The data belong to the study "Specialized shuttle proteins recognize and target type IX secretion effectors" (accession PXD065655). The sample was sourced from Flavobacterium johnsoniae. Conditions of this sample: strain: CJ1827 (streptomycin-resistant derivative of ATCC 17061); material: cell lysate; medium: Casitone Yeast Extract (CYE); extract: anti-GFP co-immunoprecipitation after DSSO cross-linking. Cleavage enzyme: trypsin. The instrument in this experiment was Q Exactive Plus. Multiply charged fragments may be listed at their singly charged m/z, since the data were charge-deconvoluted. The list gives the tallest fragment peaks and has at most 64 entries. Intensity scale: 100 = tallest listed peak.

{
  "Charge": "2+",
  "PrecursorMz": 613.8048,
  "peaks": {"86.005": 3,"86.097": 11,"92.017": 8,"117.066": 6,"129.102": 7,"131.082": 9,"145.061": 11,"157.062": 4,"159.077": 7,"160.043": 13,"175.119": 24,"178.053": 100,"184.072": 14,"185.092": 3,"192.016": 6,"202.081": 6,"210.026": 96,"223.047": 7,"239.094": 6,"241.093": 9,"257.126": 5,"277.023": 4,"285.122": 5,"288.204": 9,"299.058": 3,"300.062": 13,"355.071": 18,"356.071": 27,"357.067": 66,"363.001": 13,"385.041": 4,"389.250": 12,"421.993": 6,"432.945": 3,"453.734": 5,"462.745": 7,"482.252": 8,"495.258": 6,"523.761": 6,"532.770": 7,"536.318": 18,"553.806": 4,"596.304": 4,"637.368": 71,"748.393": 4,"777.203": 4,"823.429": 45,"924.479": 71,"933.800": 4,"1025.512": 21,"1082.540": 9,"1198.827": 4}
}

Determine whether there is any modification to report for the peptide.
Yes, the following: carbamidomethylation on E6.

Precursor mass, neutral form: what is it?
1225.595 Da, found by subtracting 1.00728 from the m/z and multiplying the difference by 2.

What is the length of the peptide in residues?
The peptide has 11 residues.

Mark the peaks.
{"175.12": "y1", "288.20": "y2", "389.25": "y3", "536.32": "y4", "637.37": "y5", "823.43": "y6", "924.48": "y7", "462.75": "y7++", "1082.54": "y9", "145.06": "b2", "202.08": "b3", "453.73": "y7-H2O++", "532.77": "y9-H2O++", "184.07": "b3-H2O", "285.12": "b4-H2O", "117.07": "a2", "131.08": "internal-GT-CO", "159.08": "internal-GT", "86.10": "imm. L/I"}

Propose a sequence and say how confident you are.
{"GSGTTE[Carbamidomethyl]TFTIR": "90%"}